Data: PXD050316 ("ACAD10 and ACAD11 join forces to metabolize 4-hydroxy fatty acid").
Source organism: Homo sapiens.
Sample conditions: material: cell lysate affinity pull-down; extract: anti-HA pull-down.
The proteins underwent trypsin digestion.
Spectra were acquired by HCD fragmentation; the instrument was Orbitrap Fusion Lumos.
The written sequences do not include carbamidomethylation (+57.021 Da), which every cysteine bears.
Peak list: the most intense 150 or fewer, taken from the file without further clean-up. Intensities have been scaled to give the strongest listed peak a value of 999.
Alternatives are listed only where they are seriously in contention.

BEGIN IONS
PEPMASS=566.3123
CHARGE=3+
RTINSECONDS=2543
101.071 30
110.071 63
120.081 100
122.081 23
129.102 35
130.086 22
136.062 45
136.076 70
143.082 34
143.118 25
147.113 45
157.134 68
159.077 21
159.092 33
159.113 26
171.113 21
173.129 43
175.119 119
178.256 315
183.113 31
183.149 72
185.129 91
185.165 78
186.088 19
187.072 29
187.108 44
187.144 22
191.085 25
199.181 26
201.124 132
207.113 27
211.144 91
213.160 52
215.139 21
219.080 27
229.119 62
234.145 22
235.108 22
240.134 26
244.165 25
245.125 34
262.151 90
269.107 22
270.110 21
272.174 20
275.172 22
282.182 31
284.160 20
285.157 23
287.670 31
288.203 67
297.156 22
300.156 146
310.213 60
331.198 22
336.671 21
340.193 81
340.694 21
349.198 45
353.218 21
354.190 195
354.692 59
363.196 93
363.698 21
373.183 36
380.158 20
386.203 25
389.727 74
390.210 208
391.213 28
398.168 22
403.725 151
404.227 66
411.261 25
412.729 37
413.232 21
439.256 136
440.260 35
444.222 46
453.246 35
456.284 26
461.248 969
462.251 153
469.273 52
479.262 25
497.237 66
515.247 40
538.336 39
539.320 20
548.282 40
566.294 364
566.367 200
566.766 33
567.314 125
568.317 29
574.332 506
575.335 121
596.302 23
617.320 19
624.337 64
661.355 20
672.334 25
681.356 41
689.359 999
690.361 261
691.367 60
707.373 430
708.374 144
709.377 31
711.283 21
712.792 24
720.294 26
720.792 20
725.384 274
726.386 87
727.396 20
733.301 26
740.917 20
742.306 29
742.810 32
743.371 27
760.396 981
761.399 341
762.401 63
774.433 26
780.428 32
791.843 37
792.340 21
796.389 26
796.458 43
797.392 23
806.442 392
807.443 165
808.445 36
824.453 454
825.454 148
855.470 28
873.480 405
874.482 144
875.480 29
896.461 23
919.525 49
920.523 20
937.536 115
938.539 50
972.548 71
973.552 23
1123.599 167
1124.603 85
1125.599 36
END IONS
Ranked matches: {"PLVEQGTVLADIAQSR": "99%"}
Chemical formula: C73H125N21O25 | Mass error: -0.3 ppm | Explained intensity: 71% | Bonds covered: 13 of 15 | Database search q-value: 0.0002 | Protein match: Acyl-CoA dehydrogenase family member 10 (ACAD10, Q6JQN1) | Order not shown by the fragments: P1-L2, Q5-G6
Labelled peaks:
  101.071 immonium Q
  157.134 int(LA-CO)
  159.077 int(GT)
  173.129 int(TV-CO)
  175.119 y1
  183.113 int(TV-H2O)
  183.149 a2
  185.129 int(LA)
  185.165 int(LV-CO)
  186.088 int(QG)
  187.072 int(AD)
  201.124 int(TV)
  211.144 b2
  213.160 int(LV)
  229.119 int(VE)
  245.125 y2-NH3
  262.151 y2
  287.670 y5++
  300.156 int(LAD)
  310.213 b3
  336.671 y6-NH3++
  373.183 y3-NH3
  386.203 int(QGTV)
  390.210 y3
  391.213 y3 13C
  411.261 a4
  439.256 b4
  440.260 b4 13C
  444.222 y4-NH3
  461.248 y4
  462.251 y4 13C
  574.332 y5
  575.335 y5 13C
  624.337 b6
  672.334 y6-NH3
  689.359 y6
  690.361 y6 13C
  691.367 y6 13C2
  707.373 b7-H2O
  708.374 b7-H2O 13C
  709.377 b7-H2O 13C2
  725.384 b7
  726.386 b7 13C
  743.371 y7-NH3
  760.396 y7
  761.399 y7 13C
  762.401 y7 13C2
  796.458 a8
  806.442 b8-H2O
  807.443 b8-H2O 13C
  808.445 b8-H2O 13C2
  824.453 b8
  825.454 b8 13C
  855.470 y8-H2O
  873.480 y8
  874.482 y8 13C
  875.480 y8 13C2
  919.525 b9-H2O
  920.523 b9-H2O 13C
  937.536 b9
  938.539 b9 13C
  972.548 y9
  973.552 y9 13C
  1123.599 b11
  1124.603 b11 13C
  1125.599 b11 13C2